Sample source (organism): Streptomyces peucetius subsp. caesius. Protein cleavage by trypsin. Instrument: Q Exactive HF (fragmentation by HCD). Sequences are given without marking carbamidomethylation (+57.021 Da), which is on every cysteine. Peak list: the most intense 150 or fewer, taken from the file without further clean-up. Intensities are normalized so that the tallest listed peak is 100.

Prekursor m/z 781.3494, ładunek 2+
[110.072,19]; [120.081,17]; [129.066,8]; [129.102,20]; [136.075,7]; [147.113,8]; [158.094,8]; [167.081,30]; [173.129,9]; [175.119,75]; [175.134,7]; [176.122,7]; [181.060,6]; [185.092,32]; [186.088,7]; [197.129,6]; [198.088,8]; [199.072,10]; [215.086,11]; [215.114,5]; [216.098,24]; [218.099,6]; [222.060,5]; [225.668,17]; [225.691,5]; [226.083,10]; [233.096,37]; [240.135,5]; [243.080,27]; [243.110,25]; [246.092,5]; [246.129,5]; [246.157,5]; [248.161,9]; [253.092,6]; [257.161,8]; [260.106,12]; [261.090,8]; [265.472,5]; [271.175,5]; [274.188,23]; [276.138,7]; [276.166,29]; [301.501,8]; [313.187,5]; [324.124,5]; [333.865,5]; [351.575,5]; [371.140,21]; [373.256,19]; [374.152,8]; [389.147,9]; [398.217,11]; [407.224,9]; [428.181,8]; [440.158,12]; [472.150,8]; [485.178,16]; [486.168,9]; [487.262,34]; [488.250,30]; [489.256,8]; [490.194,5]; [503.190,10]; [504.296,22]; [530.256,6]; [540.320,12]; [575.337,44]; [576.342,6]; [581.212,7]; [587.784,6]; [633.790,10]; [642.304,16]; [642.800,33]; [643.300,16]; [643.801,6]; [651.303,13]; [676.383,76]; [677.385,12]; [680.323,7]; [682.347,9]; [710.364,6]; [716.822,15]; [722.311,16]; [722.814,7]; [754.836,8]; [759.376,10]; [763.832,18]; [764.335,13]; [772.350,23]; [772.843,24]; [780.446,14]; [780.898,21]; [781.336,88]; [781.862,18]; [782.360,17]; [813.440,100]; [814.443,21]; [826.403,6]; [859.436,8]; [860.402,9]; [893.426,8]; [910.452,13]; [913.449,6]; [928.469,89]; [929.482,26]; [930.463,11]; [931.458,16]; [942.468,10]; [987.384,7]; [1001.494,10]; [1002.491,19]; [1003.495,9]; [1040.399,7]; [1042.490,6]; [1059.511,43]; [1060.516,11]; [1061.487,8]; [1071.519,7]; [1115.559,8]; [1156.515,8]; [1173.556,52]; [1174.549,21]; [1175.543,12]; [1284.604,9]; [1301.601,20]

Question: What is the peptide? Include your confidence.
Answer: EMQNMDHTAMVVR
Posterior probability: 99%

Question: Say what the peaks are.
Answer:
  110.072 immonium H
  158.094 y_1-17
  175.119 y_1
  176.122 y_1 13C
  215.114 internal-QN-28
  233.096 a_2
  243.080 b_2-18
  243.110 internal-QN
  246.092 internal-NM
  253.092 internal-DH
  257.161 y_2-17
  260.106 internal-MQ
  261.090 b_2
  274.188 y_2
  371.140 b_3-18
  373.256 y_3
  374.152 internal-MQN
  389.147 b_3
  398.217 y_7-18^2
  407.224 y_7^2
  485.178 b_4-18
  486.168 b_4-17
  487.262 y_4-17
  503.190 b_4
  504.296 y_4
  530.256 y_9^2
  575.337 y_5
  576.342 y_5 13C
  642.304 y_11-18^2
  642.800 y_11-17^2
  643.300 y_11-17^2 13C
  643.801 y_11-17^2 13C2
  651.303 y_11^2
  676.383 y_6
  677.385 y_6 13C
  716.822 y_12^2
  772.350 p-18^2
  813.440 y_7
  814.443 y_7 13C
  910.452 y_8-18
  928.469 y_8
  987.384 b_8
  1040.399 b_9-18
  1042.490 y_9-17
  1059.511 y_9
  1060.516 y_9 13C
  1156.515 y_10-17
  1173.556 y_10
  1174.549 y_10 13C
  1175.543 y_10 13C2
  1284.604 y_11-17
  1301.601 y_11

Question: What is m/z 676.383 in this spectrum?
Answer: The peak at m/z 676.383 comes from y_6, that is, the last 6 residues (TAMVVR), charge 1+.

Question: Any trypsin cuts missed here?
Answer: No site was missed.

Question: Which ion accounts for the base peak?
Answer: For m/z 813.440, the assignment is y_7: the last 7 residues (HTAMVVR), charge 1+.